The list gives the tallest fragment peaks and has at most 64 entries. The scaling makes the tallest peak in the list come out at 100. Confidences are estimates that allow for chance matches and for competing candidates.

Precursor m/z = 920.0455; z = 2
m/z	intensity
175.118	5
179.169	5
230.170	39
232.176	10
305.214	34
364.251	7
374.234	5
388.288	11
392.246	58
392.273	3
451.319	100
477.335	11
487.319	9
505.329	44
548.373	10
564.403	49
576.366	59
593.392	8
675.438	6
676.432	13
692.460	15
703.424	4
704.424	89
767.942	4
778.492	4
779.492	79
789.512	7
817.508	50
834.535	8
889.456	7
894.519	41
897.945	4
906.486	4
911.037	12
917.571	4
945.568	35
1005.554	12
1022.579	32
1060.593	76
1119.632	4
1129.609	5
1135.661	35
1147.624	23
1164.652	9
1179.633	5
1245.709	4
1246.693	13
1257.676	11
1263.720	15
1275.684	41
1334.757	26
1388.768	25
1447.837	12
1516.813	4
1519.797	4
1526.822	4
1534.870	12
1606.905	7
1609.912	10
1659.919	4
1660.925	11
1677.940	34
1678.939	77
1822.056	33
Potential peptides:
1. (tmtpro)-SLAQLQDSQLK(tmtpro): 99%
Formula: C68[13C]14H141N17[15N]4O25
Monoisotopic mass: 1838.0759 Da
Matched intensity: 76%
Species: Mus musculus
Precursor neutral mass: 1838.076 Da
Fragment ions: y1 = 451.32, y2 = 564.40, y3 = 692.46, y4 = 779.49, y5 = 894.52, y6 = 1022.58, y7 = 1135.66, y8 = 1263.72, y9 = 1334.76, y10 = 1447.84, b1 = 392.25, b2 = 505.33, b3 = 576.37, b4 = 704.42, b5 = 817.51, b6 = 945.57, b7 = 1060.59, b8 = 1147.62, b9 = 1275.68, b10 = 1388.77, y3-NH3 = 675.44, y6-NH3 = 1005.55, y8-H2O = 1245.71, y8-NH3 = 1246.69, b2-H2O = 487.32, b8-H2O = 1129.61, b9-H2O = 1257.68, a1 = 364.25, a2 = 477.34, a3 = 548.37, a4 = 676.43, a5 = 789.51, a6 = 917.57, a8 = 1119.63, precursor-H2O²⁺ = 911.04, tag ion = 305.21

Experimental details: The biological source of the sample is Mus musculus. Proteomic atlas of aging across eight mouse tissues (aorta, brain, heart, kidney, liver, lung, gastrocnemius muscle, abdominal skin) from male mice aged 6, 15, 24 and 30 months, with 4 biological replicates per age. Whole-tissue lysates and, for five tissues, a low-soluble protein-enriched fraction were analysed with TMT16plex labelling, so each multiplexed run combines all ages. Recorded for this sample: strain: C57BL/6J; genotype: wild type; mixed in run: ages 6, 15, 24 and 30 months. The digestion used trypsin. The peptides were measured on Orbitrap Fusion Lumos.